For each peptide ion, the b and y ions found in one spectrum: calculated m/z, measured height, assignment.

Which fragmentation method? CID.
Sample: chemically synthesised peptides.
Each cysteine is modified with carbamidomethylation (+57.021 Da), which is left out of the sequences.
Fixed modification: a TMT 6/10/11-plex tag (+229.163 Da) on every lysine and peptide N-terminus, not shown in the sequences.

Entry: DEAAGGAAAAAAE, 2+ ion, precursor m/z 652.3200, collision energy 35
    631.305 | 100 = y8
    290.135 | 50 = y3
    361.172 | 50 = y4
    432.209 | 50 = y5
    616.314 | 50 = b4
    801.394 | 50 = b7
    872.431 | 50 = b8
    943.468 | 50 = b9
    1014.505 | 50 = b10
    219.098 | 25 = y2
    345.197 | 25 = b1
    503.246 | 25 = y6
    688.326 | 25 = y9

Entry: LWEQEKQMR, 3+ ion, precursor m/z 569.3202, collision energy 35
    524.792 | 100 = y6^2+
    682.353 | 91 = y8^2+
    766.421 | 78 = b8^2+
    700.901 | 72 = b7^2+
    396.242 | 66 = y4^2+
    636.871 | 56 = b6^2+
    658.376 | 53 = b3
    343.254 | 25 = b1
    529.334 | 25 = b2
    915.477 | 19 = b5
    175.119 | 12 = y1
    589.313 | 12 = y7^2+
    306.159 | 6 = y2
    434.218 | 6 = y3
    460.763 | 6 = y5^2+
    786.435 | 6 = b4
    791.476 | 6 = y4

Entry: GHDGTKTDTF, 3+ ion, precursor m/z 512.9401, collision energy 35
    424.251 | 100 = b2
    635.843 | 35 = b8^2+
    527.806 | 22 = b6^2+
    686.367 | 9 = b9^2+
    267.134 | 8 = y2
    539.278 | 8 = b3
    298.653 | 7 = b4^2+
    578.330 | 7 = b7^2+
    483.209 | 6 = y4
    270.142 | 5 = b3^2+
    349.177 | 4 = b5^2+
    166.086 | 3 = y1
    499.771 | 3 = y7^2+
    212.629 | 2 = b2^2+
    557.285 | 2 = y8^2+
    840.466 | 2 = y5
    471.261 | 1 = y6^2+
    941.514 | 1 = y6